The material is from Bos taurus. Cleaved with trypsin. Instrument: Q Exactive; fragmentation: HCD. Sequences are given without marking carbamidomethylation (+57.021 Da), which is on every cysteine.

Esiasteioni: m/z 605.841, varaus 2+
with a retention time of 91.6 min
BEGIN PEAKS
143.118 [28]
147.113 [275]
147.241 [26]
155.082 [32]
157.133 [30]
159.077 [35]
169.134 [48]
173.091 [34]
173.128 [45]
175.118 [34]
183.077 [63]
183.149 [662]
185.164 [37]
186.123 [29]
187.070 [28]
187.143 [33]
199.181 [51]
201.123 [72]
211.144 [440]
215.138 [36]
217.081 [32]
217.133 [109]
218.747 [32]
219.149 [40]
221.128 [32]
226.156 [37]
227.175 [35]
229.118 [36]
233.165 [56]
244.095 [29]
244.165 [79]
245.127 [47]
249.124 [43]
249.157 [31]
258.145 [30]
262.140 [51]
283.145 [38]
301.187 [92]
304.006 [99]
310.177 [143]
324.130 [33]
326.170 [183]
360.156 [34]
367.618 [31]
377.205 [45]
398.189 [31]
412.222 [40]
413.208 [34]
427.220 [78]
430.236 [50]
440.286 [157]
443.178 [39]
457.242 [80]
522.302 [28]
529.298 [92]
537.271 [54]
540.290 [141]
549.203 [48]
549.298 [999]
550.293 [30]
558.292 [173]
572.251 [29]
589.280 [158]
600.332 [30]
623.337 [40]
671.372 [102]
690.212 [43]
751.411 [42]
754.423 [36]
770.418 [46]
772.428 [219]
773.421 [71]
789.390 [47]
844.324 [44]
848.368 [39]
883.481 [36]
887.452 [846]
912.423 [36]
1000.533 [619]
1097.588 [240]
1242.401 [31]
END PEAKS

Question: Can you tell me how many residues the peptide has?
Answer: The peptide has 10 residues.

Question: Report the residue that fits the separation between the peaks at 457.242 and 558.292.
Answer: The interval measures 101.050 and matches threonine (T), residue mass 101.048.

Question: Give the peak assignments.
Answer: y1 = 147.113; a2 = 183.149; internal-TI-CO = 187.143; internal-LD-CO = 201.123; b2 = 211.144; internal-TI = 215.138; internal-DT = 217.081; internal-TF-CO = 221.128; internal-LD = 229.118; internal-TF = 249.124; y2 = 310.177; internal-PLD = 326.170; internal-PLDT = 427.220; y3 = 457.242; y4-H2O = 540.290; y9++ = 549.298; y4 = 558.292; y5 = 671.372; b7 = 754.423; y6 = 772.428; b8-H2O = 883.481; y7 = 887.452; y8 = 1000.533; y9 = 1097.588

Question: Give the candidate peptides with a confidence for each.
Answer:
#1 LPLDTITFYK, very high, 99%

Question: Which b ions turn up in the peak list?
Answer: b2 and b7.

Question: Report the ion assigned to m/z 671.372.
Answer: m/z 671.372 is due to y5, that is, the last 5 residues (ITFYK), charge 1+.

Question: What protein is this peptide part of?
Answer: Endoplasmic reticulum resident protein 29 (ERP29, P81623), residues 36 to 45.